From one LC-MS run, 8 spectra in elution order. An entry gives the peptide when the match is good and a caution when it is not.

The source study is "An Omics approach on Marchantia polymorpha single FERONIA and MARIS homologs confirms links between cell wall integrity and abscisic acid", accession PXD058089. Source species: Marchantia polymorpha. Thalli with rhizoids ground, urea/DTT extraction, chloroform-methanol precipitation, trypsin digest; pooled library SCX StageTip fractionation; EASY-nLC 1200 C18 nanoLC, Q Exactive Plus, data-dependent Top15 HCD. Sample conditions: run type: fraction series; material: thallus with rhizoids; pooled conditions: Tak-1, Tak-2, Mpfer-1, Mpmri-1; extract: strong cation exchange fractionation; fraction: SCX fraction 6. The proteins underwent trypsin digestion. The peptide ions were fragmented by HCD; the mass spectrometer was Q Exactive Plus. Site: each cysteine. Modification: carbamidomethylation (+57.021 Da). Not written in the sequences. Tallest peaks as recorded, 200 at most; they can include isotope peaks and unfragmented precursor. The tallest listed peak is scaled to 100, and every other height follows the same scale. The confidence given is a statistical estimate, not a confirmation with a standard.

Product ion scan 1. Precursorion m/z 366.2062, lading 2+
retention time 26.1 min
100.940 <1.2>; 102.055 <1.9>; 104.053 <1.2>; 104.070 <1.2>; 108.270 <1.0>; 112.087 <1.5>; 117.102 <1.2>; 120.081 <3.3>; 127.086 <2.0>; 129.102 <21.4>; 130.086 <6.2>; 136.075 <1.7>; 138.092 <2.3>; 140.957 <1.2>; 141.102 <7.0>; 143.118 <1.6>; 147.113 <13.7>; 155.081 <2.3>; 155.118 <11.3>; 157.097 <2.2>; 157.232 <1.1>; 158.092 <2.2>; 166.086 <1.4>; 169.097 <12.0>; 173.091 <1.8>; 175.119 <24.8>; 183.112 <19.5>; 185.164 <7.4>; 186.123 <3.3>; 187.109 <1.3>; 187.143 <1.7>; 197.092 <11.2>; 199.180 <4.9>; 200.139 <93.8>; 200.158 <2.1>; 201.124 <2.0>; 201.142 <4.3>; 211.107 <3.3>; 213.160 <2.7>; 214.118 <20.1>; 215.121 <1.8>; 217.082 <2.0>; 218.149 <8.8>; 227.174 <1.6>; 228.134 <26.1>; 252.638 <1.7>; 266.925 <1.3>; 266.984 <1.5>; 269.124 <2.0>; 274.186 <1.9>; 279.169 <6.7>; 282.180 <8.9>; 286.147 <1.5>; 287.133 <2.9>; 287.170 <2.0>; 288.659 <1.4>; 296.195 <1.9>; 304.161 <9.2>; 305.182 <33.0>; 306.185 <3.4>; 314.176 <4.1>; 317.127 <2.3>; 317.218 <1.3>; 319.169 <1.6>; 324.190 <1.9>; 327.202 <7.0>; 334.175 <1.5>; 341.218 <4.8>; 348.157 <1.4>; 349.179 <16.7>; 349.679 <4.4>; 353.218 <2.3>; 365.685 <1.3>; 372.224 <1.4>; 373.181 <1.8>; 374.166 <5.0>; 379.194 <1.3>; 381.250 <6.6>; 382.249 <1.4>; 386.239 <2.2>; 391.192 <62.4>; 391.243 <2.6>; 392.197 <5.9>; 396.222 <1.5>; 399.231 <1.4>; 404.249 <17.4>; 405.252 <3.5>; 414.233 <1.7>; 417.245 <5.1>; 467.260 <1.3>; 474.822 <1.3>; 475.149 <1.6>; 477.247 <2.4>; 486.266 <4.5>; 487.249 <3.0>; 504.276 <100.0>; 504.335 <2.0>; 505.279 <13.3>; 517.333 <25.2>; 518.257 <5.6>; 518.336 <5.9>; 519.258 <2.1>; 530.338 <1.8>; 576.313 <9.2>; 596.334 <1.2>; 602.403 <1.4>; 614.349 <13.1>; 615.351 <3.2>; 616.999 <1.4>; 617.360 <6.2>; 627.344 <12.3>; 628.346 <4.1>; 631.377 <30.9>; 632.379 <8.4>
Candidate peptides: no reliable match
Part of the spectrum fits: VNLVSAK [z=2] - 147.113 y1, 214.118 b2, 218.149 y2, 305.182 y3, 327.202 b3, 404.249 y4, 517.333 y5, 631.377 y6

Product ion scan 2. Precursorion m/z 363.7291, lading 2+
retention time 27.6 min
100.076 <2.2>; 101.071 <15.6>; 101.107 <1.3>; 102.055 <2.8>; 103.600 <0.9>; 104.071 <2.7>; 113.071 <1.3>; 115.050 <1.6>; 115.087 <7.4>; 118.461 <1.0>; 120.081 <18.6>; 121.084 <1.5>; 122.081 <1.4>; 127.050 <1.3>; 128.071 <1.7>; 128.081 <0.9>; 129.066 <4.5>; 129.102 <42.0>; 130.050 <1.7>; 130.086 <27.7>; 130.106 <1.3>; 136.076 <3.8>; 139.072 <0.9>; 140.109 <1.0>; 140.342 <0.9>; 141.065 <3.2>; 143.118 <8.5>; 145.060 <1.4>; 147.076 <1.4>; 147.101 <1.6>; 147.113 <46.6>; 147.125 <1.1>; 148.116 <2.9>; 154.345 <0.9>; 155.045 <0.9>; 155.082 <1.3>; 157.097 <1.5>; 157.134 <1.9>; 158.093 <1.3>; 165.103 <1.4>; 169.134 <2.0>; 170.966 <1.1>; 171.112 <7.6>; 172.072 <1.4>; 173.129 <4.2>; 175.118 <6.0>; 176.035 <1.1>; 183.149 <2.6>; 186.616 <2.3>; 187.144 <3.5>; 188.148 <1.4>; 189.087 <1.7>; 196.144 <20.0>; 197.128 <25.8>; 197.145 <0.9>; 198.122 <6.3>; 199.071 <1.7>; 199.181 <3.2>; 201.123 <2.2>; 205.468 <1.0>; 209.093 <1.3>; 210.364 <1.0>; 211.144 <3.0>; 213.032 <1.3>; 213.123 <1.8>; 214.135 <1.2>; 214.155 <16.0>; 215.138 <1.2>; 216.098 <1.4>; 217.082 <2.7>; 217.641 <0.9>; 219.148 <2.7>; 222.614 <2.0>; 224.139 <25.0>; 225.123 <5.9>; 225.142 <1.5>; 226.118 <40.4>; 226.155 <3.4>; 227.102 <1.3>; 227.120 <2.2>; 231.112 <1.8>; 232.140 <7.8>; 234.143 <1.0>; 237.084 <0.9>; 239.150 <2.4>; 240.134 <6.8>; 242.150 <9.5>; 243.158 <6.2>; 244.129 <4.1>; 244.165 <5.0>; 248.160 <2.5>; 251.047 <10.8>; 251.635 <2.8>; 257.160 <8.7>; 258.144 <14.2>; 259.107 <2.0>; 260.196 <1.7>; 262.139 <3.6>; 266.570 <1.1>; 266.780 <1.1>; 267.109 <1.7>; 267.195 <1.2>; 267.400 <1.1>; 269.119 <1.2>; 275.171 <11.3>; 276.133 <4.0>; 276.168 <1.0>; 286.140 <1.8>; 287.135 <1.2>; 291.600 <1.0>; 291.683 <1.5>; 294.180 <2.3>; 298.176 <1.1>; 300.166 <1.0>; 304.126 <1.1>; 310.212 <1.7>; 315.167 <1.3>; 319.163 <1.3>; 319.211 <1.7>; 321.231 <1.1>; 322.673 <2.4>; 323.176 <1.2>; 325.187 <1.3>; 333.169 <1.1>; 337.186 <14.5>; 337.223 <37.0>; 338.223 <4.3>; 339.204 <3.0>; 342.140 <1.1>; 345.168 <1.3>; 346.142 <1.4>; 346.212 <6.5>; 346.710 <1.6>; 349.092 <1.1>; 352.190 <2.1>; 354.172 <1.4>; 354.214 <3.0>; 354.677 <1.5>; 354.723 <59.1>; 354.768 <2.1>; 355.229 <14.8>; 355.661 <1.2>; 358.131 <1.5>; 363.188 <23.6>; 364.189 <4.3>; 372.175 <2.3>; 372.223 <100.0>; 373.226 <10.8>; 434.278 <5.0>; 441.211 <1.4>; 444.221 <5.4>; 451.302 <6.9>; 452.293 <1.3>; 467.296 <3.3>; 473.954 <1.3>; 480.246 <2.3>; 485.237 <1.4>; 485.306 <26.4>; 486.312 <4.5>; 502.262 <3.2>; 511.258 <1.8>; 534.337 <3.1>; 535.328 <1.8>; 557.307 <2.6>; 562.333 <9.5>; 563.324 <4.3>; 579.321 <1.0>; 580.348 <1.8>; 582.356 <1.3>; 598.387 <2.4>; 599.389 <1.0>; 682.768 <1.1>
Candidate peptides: unknown

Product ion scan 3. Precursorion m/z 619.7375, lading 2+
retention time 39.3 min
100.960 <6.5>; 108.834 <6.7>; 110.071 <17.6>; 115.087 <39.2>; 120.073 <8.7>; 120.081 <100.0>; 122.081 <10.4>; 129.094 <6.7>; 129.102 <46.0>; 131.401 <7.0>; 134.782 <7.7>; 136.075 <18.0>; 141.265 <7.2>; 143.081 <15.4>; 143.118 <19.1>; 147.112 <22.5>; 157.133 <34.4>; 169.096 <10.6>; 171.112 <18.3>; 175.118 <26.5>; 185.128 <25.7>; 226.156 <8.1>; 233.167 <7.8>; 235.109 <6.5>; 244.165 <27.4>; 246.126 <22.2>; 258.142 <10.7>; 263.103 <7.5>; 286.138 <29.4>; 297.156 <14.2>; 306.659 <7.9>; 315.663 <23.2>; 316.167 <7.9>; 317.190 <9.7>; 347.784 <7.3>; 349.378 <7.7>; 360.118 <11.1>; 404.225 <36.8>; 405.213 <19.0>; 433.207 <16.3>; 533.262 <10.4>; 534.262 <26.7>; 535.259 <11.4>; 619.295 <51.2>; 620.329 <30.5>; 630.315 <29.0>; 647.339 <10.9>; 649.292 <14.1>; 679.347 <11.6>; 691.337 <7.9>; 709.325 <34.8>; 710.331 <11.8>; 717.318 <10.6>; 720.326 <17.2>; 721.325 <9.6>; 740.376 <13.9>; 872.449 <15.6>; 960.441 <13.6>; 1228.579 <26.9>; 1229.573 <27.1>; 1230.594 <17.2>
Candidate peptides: no reliable match

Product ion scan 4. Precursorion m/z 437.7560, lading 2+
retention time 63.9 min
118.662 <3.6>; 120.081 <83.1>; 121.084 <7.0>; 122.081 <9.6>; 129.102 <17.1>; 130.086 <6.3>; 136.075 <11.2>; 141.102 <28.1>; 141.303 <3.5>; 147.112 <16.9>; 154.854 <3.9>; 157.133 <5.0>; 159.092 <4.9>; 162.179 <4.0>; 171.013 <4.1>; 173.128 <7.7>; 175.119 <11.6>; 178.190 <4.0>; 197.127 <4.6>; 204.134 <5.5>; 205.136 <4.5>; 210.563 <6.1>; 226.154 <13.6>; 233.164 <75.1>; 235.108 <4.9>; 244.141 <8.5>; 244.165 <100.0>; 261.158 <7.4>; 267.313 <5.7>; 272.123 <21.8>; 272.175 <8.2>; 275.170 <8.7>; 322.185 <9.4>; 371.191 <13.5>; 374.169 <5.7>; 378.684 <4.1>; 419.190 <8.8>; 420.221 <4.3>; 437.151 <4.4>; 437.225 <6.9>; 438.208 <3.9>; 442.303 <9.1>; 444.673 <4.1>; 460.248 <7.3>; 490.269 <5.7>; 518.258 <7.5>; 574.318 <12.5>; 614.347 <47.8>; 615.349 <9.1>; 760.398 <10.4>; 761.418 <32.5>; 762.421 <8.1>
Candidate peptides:
- LFEAGLPK [medium]
Peak labels: 120.081 immonium F, 121.084 immonium F+i, 129.102 y1-18, 130.086 y1-17, 147.112 y1, 226.154 y2-18, 233.164 a2, 244.165 y2, 261.158 b2, 371.191 internal EAGL, 518.258 b5, 614.347 y6, 615.349 y6+i, 761.418 y7, 762.421 y7+i

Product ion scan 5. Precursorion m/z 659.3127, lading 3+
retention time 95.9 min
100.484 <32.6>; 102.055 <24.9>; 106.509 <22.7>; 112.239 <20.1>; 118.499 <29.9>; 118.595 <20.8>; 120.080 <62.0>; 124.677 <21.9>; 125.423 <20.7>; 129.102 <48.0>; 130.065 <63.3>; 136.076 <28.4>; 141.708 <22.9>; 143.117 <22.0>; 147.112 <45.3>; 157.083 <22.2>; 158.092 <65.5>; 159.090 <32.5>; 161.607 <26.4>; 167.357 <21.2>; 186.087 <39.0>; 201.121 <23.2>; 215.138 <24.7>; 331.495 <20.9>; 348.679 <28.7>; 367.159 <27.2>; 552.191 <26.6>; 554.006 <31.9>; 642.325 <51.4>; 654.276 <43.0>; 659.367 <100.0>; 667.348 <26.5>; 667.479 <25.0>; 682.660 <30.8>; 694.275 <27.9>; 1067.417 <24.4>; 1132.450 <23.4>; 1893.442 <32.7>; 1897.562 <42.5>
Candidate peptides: unknown

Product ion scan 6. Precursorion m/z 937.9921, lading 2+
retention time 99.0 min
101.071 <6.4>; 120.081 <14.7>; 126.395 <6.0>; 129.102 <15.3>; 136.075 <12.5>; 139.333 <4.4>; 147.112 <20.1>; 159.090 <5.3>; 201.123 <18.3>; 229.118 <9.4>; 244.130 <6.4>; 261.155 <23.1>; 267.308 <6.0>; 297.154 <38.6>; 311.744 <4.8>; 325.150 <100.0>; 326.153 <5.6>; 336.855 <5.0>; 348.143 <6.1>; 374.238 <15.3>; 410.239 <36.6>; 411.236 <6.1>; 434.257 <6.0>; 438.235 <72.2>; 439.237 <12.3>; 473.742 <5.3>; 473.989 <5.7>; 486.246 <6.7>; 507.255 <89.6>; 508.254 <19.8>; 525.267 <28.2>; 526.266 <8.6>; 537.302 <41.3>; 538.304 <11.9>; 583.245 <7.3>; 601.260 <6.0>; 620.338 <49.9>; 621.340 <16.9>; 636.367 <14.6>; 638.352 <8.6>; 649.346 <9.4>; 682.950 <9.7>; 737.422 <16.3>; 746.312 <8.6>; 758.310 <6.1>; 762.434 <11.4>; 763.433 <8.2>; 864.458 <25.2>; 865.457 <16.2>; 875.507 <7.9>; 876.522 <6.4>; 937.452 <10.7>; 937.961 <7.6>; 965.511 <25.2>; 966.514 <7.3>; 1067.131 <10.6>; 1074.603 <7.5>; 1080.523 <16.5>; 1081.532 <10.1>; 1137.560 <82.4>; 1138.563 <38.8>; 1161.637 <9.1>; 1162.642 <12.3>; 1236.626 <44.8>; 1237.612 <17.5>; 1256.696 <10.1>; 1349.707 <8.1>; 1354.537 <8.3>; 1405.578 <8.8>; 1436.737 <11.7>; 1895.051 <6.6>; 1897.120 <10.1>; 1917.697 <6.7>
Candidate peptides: no confident match

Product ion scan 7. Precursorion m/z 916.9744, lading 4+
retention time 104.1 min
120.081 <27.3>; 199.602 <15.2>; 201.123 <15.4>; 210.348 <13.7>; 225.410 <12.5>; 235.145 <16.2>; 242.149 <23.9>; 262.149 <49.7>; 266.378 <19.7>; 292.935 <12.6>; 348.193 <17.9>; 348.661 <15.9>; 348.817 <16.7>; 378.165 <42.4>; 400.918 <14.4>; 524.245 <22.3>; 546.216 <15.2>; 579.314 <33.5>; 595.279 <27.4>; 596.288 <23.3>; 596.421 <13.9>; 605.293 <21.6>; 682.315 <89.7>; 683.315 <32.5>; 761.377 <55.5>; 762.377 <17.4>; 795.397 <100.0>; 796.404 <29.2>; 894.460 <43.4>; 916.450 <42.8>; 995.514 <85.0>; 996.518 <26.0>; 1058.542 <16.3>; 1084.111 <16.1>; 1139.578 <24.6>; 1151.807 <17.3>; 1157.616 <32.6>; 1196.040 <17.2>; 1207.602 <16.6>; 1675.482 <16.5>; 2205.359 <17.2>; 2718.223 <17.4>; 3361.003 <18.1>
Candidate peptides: no confident match

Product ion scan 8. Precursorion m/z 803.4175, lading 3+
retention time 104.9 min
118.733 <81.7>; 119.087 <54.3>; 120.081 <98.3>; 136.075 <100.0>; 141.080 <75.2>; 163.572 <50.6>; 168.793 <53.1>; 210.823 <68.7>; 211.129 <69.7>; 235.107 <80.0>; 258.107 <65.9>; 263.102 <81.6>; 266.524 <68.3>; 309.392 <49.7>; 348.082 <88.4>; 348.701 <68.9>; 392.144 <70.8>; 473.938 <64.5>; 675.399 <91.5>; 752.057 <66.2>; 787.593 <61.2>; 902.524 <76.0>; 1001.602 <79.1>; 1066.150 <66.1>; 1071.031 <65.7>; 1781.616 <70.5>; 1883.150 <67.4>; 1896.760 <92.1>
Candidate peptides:
- DFEQIADFLEQAVNITLSVQK [fairly high]
Molecular formula: C108H170N26O36
Backbone bonds with an ion: 5 of 20
Protein's organism: Marchantia polymorpha
Peak labels: 120.081 immonium F, 235.107 a2, 263.102 b2, 392.144 b3, 675.399 y6, 902.524 y8, 1001.602 y9